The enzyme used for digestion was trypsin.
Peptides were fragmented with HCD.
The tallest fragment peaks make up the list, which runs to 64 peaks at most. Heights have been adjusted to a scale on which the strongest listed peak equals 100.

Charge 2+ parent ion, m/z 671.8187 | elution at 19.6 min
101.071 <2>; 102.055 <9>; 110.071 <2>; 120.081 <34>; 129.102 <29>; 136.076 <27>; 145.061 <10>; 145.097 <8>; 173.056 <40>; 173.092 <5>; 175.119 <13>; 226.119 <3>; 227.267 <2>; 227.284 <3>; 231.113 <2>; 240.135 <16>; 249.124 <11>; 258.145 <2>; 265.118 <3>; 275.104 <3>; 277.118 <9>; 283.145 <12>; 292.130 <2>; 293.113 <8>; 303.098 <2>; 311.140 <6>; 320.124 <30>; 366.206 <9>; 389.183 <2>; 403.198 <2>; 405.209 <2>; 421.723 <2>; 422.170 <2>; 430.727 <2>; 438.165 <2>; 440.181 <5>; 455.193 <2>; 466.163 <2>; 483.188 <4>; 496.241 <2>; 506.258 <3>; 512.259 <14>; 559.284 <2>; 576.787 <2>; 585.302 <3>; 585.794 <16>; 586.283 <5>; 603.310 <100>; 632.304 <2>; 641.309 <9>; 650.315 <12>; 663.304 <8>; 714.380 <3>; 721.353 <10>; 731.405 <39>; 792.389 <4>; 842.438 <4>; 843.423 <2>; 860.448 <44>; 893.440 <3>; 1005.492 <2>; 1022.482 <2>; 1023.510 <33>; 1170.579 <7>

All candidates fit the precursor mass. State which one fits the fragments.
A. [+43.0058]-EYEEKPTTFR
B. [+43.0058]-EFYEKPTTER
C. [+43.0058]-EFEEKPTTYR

B fits best. Ion types: b and y; matched: 4 for A, 15 for B and 7 for C.

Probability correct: 90%
Fragment assignments: 603.31 -> y5+; 860.45 -> y7+; 173.06 -> b1+; 731.41 -> y6+; 120.08 -> immonium F; 1023.51 -> y8+; 320.12 -> b2+; 136.08 -> immonium Y; 585.79 -> y9++; 240.14 -> internal EK-H2O; 512.26 -> y8++; 175.12 -> y1+; 283.15 -> internal FY-CO; 145.06 -> a1+; 366.21 -> y6++; 102.06 -> immonium E; 663.30 -> prec-NH3++; 293.11 -> internal YE; 1170.58 -> y9+; 311.14 -> internal FY; 440.18 -> internal FYE; 586.28 -> y5-NH3+; 842.44 -> y7-H2O+; 483.19 -> b3+; 585.30 -> y5-H2O+; 275.10 -> internal YE-H2O; 265.12 -> internal YE-CO; 506.26 -> y4+; 714.38 -> y6-NH3+; 258.15 -> internal EK; 422.17 -> internal FYE-H2O; 843.42 -> y7-NH3+; 421.72 -> y7-H2O++; 455.19 -> a3+; 1005.49 -> y8-H2O+; 292.13 -> a2+; 576.79 -> y9-H2O++; 430.73 -> y7++; 405.21 -> y3+